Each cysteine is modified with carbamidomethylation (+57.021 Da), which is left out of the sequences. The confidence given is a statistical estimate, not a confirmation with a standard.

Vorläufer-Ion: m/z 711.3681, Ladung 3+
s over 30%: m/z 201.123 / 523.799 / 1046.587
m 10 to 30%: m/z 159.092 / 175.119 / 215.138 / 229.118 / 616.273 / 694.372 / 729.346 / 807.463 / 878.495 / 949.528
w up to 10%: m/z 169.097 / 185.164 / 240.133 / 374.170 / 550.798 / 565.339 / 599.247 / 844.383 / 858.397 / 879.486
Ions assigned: {"565.339": "y5", "694.372": "y6 +E", "807.463": "y7 +L", "878.495": "y8 +A", "949.528": "y9 +A", "1046.587": "y10 +P", "523.799": "y10^2", "229.118": "b2 +VE", "844.383": "b8", "201.123": "a2", "169.097": "internal PA", "240.133": "internal PAA", "374.170": "internal EPF", "616.273": "internal PFEGAN"}
Putative peptide: VEPFEGANIEPAALEFTGIK (prob. 90%)
Mods: none
Formula: C98H150N22O31
Calculated mass: 2131.0837 Da
Share of listed intensity explained: 82%
Bond coverage: 8 of 19
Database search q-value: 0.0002
Protein match: Ribonuclease T (rnt, Q88NW8)
Neutral mass: 2131.082 Da

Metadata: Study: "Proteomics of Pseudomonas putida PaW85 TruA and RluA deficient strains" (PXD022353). The sample was taken from Pseudomonas putida KT2440. Sample conditions: strain: PaW85 (KT2440 isogenic); material: whole cells; genotype: wild type; medium: M9 glucose + casamino acids; time: mid-log phase. Peptides were generated by digestion with trypsin. MS instrument: LTQ Orbitrap XL.